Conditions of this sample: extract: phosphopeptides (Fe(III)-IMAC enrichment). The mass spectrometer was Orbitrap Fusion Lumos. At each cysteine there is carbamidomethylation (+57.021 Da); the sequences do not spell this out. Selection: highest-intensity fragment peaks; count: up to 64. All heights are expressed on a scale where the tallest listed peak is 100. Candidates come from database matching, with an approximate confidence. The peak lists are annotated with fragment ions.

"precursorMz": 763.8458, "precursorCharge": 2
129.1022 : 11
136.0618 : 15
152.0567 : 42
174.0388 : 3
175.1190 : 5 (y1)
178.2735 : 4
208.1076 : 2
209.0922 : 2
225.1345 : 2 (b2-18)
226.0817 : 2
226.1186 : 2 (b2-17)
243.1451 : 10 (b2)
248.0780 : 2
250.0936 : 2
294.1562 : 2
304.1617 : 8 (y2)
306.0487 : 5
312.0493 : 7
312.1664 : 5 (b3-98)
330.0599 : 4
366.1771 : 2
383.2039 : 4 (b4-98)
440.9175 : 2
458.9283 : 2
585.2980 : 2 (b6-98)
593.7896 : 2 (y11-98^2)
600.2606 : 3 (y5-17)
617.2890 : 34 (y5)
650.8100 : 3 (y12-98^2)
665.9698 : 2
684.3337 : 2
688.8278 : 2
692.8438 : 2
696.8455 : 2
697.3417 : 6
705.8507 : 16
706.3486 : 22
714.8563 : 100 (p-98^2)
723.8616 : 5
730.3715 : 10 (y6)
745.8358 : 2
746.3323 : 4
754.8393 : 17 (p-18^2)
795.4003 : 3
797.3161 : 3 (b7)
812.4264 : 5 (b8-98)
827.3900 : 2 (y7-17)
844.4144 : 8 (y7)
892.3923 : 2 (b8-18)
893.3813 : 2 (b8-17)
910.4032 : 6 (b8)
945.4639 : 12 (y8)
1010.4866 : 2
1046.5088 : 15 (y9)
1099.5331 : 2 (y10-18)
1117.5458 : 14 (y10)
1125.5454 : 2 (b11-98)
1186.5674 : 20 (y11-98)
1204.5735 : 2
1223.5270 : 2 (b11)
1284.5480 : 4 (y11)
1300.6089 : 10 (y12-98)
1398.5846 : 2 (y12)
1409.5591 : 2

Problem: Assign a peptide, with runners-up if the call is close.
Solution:
1. KNS(ph)ATTNLPSEER (high, 99%)

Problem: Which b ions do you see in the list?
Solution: b2, b7, b8 and b11.

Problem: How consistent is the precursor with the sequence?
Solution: Since the calculated m/z is 763.8460, the error works out to -0.2 ppm.

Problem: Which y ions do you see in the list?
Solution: y1, y2, y5, y6, y7, y8, y9, y10, y11 and y12.